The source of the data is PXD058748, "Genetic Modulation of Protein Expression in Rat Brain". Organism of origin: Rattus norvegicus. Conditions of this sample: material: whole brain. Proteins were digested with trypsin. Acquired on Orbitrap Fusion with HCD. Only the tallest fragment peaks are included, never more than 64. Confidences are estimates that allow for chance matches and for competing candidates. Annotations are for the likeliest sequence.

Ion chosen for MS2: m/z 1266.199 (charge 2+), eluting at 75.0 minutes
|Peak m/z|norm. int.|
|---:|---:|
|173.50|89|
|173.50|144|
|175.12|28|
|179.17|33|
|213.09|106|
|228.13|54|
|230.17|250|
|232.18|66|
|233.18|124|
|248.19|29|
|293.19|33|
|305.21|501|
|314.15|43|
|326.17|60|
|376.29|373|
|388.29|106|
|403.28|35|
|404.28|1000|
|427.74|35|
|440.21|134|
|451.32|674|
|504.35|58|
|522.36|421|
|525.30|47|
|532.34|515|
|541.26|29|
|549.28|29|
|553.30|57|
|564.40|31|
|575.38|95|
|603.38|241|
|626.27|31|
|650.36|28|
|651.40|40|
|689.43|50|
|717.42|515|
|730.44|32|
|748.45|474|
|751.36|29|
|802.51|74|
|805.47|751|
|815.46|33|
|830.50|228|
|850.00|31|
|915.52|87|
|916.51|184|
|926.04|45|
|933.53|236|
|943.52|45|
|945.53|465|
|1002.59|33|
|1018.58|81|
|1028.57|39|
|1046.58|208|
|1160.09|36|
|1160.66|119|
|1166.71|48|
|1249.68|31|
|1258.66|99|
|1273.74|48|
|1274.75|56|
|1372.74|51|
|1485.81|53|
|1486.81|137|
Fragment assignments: 451.32 = y(1) +K[TMTpro]; 522.36 = y(2) +A; 651.40 = y(3) +E; 748.45 = y(4) +P; 805.47 = y(5) +G; 933.53 = y(6) +Q; 1160.66 = y(8) +NI; 1273.74 = y(9) +I; 404.28 = b(1) +[TMTpro]-V; 532.34 = b(2) +Q; 603.38 = b(3) +A; 717.42 = b(4) +N; 830.50 = b(5) +L; 945.53 = b(6) +D; 1046.58 = b(7) +T; 1258.66 = b(9) +PD; 730.44 = y(4)-H2O; 915.52 = y(6)-H2O; 916.51 = y(6)-NH3; 1028.57 = b(7)-H2O; 376.29 = a(1); 504.35 = a(2); 575.38 = a(3); 689.43 = a(4); 802.51 = a(5); 1018.58 = a(7); 213.09 = PD internal; 228.13 = NL internal; 314.15 = QAN internal; 326.17 = PDI internal; 440.21 = PDIN internal; 553.30 = PDINI internal; 305.21 = tag ion; 1274.75 = y(9) iso1
Best match: [TMTpro]-VQANLDTPDINIQGPEAK[TMTpro] (high)
Mods: a TMTpro tag on the N-terminus and a TMTpro tag on K18
Theoretical neutral mass: 2530.3888 Da
Explained intensity: 82%
Bonds covered: 15 of 17
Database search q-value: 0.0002
Measured neutral mass: 2530.383 Da
Order not fixed by the main ion series: P8-D9, N11-I12